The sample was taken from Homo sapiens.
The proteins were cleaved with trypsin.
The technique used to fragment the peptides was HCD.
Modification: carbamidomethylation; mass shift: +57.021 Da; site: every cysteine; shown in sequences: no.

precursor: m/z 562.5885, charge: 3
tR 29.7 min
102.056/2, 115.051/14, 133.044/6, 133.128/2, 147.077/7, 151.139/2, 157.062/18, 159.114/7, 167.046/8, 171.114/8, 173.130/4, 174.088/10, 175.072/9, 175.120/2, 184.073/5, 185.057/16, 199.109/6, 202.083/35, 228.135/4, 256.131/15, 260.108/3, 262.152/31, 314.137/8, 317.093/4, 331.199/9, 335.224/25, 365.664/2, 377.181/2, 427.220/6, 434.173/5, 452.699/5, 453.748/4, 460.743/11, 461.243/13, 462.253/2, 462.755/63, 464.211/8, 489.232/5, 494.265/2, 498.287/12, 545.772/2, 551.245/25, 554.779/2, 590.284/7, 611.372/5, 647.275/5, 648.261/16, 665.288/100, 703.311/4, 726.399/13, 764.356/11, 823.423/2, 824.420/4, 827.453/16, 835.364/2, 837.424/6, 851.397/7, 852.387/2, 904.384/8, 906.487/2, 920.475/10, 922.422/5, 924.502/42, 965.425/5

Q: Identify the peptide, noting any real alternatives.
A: SSVCSSLNSVNSSDSR
How sure: 99%
Alternative assignments: none close

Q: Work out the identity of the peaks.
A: 665.29 [y6]; 262.15 [y2]; 551.25 [y5]; 157.06 [b2-H2O]; 648.26 [y6-NH3]; 256.13 [b3-H2O]; 764.36 [y7]; 175.07 [b2]; 464.21 [y4]; 904.38 [b9-H2O]; 851.40 [y8]; 147.08 [a2]; 133.04 [imm C(cam)]; 965.43 [y9]; 434.17 [b4]; 647.28 [y6-H2O]; 703.31 [b7-H2O]; 377.18 [y3]; 175.12 [y1]; 835.36 [b8]

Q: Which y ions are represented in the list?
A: y1, y2, y3, y4, y5, y6, y7, y8 and y9.

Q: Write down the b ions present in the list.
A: b2, b4 and b8.

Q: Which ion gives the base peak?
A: The signal at m/z 665.288 corresponds to y6, namely the last 6 residues (NSSDSR), charge 1+.